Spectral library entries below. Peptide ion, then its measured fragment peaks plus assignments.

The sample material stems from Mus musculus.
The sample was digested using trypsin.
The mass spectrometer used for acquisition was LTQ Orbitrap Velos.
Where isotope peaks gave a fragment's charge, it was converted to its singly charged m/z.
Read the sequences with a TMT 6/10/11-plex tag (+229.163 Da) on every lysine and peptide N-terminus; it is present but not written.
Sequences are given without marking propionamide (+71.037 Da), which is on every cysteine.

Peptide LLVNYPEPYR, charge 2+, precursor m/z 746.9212
- 110.071  43
- 112.087  7 Imm-R-NH3
- 120.081  17
- 136.076  49 Imm-Y
- 158.093  9 y1-NH3
- 175.119  41 y1
- 183.149  9
- 188.160  8
- 227.103  6 internal PE
- 230.170  77 intact tag
- 233.129  12 internal YP-CO
- 248.181  15
- 261.122  10 internal YP
- 315.259  21 a1
- 321.156  9 y2-NH3
- 343.254  40 b1
- 401.241  7
- 418.209  28 y3-NH3
- 423.232  6
- 435.236  34 y3
- 456.339  30 b2
- 458.284  6
- 473.329  10
- 555.406  17 b3
- 595.341  6
- 644.305  7 y5-NH3
- 661.331  11 y5
- 662.346  22
- 669.451  38 b4
- 758.412  7
- 824.393  6 y6
- 826.412  11
- 832.515  17 b5
- 938.438  11 y7
- 1037.501  15 y8
- 1058.613  11 b7
- 1150.589  21 y9
- 1333.645  9
- 1335.709  100
- 1492.840  27 precursor
How sure: 0.99

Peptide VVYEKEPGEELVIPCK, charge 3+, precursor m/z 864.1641
- 230.171  5 intact tag
- 261.269  5
- 301.246  1 a1
- 329.239  3 b1
- 376.277  3 y1
- 428.311  2 b2
- 539.338  1 b5(2+)
- 550.326  1 y2
- 647.377  33 y3
- 760.461  7 y4
- 858.164  2 precursor-H2O(3+)
- 859.518  1
- 860.534  1
- 1182.160  1
- 1206.717  6 b6
- 1206.733  1
- 1384.771  5 y10
- 1489.837  2 b9
- 1618.875  6 b10
- 1731.964  9 b11
- 1831.031  18 b12
- 1944.116  14 b13
- 2163.174  2 y14
- 2262.269  2 y15
- 2264.239  1
- 2361.344  1
- 2433.360  18
- 2573.482  1
- 2590.486  100 precursor
How sure: 0.99

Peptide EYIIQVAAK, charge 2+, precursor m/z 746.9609
- 136.076  5 Imm-Y
- 173.150  4
- 175.157  5
- 176.160  7
- 188.160  10
- 229.168  4
- 230.171  92 intact tag
- 242.150  7 internal IQ
- 249.159  5 internal YI-CO
- 277.155  7 internal YI
- 331.219  32 a1
- 341.219  4 internal IQV
- 355.235  3 internal IIQ
- 359.214  76 b1
- 365.150  4
- 376.277  43 y1
- 447.314  37 y2
- 494.283  24 a2
- 518.351  54 y3
- 522.278  100 b2
- 607.367  26 a3
- 617.421  35 y4
- 634.371  4
- 635.362  89 b3
- 720.449  8
- 727.465  4
- 728.455  11 y5-NH3
- 765.476  8
- 848.510  9 a5
- 858.563  37 y6
- 876.506  61 b5
- 971.649  13 y7
- 975.574  27 b6
- 1046.612  17 b7
- 1117.655  8 b8
- 1134.711  11 y8
- 1263.756  7
- 1335.793  59
- 1474.902  3
- 1492.920  61 precursor
How sure: 0.99

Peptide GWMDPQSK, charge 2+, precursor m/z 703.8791
- 101.071  6 Imm-Q
- 110.072  9
- 115.087  5
- 136.076  5
- 147.059  9
- 155.118  5
- 159.092  17 Imm-W
- 175.120  21
- 176.161  5
- 180.103  7
- 183.150  12
- 188.160  8
- 200.139  5
- 211.145  10
- 216.135  5
- 226.119  7 internal PQ
- 230.171  100 intact tag
- 248.183  7
- 287.192  19 b1
- 343.256  5
- 376.277  32 y1
- 387.201  10
- 442.326  7
- 445.275  14 a2
- 458.266  5
- 463.308  19 y2
- 473.272  16 b2
- 531.292  5
- 591.369  14 y3
- 604.313  8 b3
- 647.357  5
- 688.421  88 y4
- 718.338  5
- 719.341  85 b4
- 803.457  6
- 827.513  4
- 910.515  7
- 1248.644  10
- 1249.625  43
- 1405.750  22
How sure: 0.99